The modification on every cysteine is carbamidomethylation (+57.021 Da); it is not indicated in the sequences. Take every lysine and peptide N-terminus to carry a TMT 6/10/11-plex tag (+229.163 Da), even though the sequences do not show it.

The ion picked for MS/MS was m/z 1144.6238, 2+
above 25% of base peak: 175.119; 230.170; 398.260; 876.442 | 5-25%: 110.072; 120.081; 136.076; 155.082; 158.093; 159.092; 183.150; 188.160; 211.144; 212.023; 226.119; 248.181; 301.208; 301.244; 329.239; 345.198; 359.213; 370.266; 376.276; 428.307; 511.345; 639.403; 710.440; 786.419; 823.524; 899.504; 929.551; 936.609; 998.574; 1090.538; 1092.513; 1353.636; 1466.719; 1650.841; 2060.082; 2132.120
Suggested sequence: PALQALIFDVDGTLAETER [99%]
Mods: only the fixed ones
Monoisotopic mass: 2287.2263 Da
Error: +3.0 ppm
Bonds covered: 9 of 18
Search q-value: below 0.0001
From protein: HAD-superfamily hydrolase subfamily IA, variant 3 (Synpcc7942_1885, Q31M04)
Residues: 2-20
Taxon: Synechococcus elongatus
Precursor neutral mass: 2287.233 Da
Labelled peaks: 120.081 is imm. F, 158.093 is y1-NH3, 175.119 is y1, 230.170 is tag ion, 370.266 is a2, 398.260 is b2, 511.345 is b3, 639.403 is b4, 710.440 is b5, 823.524 is b6, 876.442 is y8, 936.609 is b7, 1090.538 is y10

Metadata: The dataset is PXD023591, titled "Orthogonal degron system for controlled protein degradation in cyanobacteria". Organism(s): Synechococcus elongatus PCC 7942 = FACHB-805. Experimental condition: strain: PCC 7942; method: TMT labelling, nanoLC-MS/MS Q Exactive HF-X, HCD DDA; mixed conditions: uninduced, 2 h induced, 4 h induced degron system (3 replicates each). The protease used was trypsin.